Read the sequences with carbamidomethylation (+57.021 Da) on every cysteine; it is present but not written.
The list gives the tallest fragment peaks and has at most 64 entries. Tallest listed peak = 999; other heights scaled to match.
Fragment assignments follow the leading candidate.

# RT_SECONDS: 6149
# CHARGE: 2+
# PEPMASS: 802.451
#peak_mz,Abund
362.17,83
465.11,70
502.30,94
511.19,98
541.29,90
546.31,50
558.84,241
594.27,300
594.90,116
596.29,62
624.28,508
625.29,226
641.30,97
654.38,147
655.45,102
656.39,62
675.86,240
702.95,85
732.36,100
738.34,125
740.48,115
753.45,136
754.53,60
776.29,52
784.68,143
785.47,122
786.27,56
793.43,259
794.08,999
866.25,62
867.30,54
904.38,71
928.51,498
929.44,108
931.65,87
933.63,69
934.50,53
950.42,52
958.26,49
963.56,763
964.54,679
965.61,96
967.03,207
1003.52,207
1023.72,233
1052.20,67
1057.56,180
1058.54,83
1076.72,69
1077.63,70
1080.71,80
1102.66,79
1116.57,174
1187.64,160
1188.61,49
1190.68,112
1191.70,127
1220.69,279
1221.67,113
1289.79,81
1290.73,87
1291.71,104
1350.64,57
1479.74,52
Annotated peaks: 511.19 is b4-NH3, 541.29 is y6, 624.28 is b5-NH3, 625.29 is b5-NH3 isotope, 641.30 is b5, 654.38 is y7, 738.34 is b6, 753.45 is y8, 754.53 is y8 isotope, 793.43 is precursor-H2O 2+, 933.63 is b8-NH3, 950.42 is b8, 963.56 is y10, 1076.72 is y11, 1190.68 is y12, 1289.79 is y13
Interpretation: QWVNLPLVLHGASGL (99%)
Formula: C75H118N20O19 | Explained intensity: 29% | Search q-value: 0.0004 | Protein match: D-tagatose-1,6-bisphosphate aldolase subunit GatY (gatY, Q8X4R2) | Residues: 199-213

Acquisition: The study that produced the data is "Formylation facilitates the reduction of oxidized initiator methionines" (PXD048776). Taxon: Escherichia coli. The study asks how formylation or acetylation of initiator methionines affects their oxidation and their enzymatic reduction by methionine sulfoxide reductases. These two runs appear to be in vitro assays of a formylated MobB N-terminal substrate reduced by MsrA or by MsrB. Sample conditions: method: C18 nanoLC, Orbitrap Fusion Lumos, positive mode, DDA CID. Proteins were digested with trypsin. These are CID spectra. Fragments were measured at unit resolution, so match them within 0.5 m/z.